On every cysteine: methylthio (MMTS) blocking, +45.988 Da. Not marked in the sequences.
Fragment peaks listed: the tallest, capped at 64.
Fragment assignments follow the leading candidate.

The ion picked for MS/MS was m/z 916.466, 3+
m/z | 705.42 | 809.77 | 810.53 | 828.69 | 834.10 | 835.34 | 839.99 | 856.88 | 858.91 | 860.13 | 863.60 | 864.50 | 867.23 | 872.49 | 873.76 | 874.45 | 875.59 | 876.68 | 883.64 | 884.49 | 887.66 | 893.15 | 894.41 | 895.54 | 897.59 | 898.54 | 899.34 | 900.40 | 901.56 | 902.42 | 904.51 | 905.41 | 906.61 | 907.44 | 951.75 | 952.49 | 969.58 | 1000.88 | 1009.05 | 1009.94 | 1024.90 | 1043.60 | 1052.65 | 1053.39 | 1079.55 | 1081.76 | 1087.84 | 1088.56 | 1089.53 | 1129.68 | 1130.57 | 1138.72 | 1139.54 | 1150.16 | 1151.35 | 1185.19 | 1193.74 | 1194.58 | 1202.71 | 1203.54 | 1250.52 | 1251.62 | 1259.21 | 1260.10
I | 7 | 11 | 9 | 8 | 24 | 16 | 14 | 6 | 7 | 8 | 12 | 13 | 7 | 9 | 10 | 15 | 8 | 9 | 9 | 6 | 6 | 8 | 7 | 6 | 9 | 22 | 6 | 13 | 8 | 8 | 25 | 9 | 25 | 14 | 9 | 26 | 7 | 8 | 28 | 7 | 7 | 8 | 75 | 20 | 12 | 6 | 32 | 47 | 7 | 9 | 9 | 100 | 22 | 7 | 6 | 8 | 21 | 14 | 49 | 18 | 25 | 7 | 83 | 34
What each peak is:
705.42,y6
1009.05,y19^2+
1052.65,y20^2+ +S
1087.84,y21^2+ +A
1138.72,y22^2+ +T
1202.71,y23^2+ +Q
1259.21,y24^2+ +L
839.99,y24^3+
Rank 1: TQLQTASNGVQGSGWGWLGINSQTKK isolated at M+1 (confidence 65%) / TQ[Deamidated]LQTASNGVQGSGWGWLGINSQTKK (confidence 15%)

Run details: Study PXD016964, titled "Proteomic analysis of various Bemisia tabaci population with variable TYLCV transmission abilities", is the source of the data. Material from Bemisia tabaci was analysed. The protease here was trypsin. Run on LTQ Orbitrap Velos. Expect fragment mass errors of up to 0.5 m/z.